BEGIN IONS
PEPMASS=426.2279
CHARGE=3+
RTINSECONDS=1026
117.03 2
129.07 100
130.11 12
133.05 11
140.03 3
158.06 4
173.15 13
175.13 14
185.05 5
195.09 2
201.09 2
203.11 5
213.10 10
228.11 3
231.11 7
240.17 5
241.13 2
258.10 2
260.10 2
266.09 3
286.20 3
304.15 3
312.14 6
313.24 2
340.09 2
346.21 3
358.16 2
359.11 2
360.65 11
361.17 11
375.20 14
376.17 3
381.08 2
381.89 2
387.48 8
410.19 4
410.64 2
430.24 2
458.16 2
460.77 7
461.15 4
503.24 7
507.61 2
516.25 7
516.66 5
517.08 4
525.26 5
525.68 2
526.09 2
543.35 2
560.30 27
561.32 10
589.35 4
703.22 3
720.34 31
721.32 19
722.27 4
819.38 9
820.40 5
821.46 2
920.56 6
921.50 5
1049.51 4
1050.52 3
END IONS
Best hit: VKETVC[Carbamidomethyl]GKAER (prob. 0.99)
Modifications: carbamidomethylation on C6; Chemical formula: C52H93N17O18S; Monoisotopic mass: 1275.6605 Da; Precursor mass error: +1.1 ppm; Share of listed intensity explained: 43%; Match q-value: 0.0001
Assignments: y1-NH3+ (158.06), y1+ (175.13), b2+ (228.11), y2-H2O+ (286.20), y2+ (304.15), y6++ (360.65), y3+ (375.20), y3+ isotope (376.17), y7++ (410.19), a4+ (430.24), b4+ (458.16), y8++ (460.77), y4+ (503.24), y9++ (525.26), y5+ (560.30), y5+ isotope (561.32), y10++ (589.35), y6+ (720.34), y6+ isotope (721.32), y7+ (819.38), y7+ isotope (820.40), y8+ (920.56), y8+ isotope (921.50), y9+ (1049.51), y9+ isotope (1050.52)

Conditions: Biological source: Mus musculus. The protease used was trypsin. The fragment scans are low resolution (about ±0.5 m/z).